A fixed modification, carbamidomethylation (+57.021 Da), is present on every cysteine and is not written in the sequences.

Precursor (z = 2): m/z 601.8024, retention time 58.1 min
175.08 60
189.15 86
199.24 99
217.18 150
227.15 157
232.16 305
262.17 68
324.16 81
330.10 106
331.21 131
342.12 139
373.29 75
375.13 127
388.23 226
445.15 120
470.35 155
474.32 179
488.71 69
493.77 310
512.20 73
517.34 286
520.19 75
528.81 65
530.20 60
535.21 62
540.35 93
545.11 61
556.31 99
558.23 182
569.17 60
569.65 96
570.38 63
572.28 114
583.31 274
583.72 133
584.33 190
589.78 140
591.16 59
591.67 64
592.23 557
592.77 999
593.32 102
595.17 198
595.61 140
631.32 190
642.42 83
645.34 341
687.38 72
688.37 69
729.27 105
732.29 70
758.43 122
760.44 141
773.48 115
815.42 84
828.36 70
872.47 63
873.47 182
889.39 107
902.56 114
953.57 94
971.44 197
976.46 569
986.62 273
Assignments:
175.08	y1+ +R
232.16	y2+ +G
331.21	y3+ +V
388.23	y4+ +G
517.34	y5+ +E
645.34	y6+ +Q
758.43	y7+ +L
873.47	y8+ +D
986.62	y9+ +L
493.77	y9++
217.18	b2+ +SE
330.10	b3+ +L
445.15	b4+ +D
815.42	b7+ +LQE
872.47	b8+ +G
971.44	b9+ +V
540.35	b5-H2O+
953.57	b9-H2O+
189.15	a2+
530.20	a5+
558.23	b5+ or y10++
592.77	p-H2O++
Possible peptides:
1. SELDLQEGVGR: 99%
Molecular formula: C49H83N15O20
Share of listed intensity explained: 45%
Bond coverage: 9 of 10
Protein: GrpE protein homolog (AB1Y20_021908, A0AB34JGC2)
Protein positions: 133-143
Observed mass: 1201.590 Da
Stretches of unproven order: S1-E2

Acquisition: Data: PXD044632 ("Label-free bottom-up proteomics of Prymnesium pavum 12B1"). Biological source: Prymnesium parvum. Protease for the digest: trypsin. Fragmentation was carried out by CID, with Orbitrap Fusion as the instrument. Fragment masses are of low resolution, good to about 0.5 m/z.